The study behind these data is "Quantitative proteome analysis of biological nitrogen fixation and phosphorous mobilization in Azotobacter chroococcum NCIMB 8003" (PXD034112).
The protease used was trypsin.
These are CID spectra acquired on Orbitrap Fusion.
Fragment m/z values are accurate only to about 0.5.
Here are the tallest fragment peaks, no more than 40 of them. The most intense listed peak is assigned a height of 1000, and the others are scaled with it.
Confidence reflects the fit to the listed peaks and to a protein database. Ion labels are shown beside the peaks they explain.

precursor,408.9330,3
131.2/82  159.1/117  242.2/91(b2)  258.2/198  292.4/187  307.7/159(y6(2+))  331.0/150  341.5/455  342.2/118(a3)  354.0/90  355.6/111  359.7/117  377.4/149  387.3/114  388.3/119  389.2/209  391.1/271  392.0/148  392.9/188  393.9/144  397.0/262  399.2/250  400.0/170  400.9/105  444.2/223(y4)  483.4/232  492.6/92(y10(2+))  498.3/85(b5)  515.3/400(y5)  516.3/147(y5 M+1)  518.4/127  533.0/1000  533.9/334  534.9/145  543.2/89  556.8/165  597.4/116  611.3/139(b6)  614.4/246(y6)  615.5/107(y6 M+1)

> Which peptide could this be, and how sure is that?
IQKGAIVASLPK, probability 99%

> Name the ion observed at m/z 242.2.
Peak m/z 242.2 -> b2: the first 2 residues (IQ), charge 1+.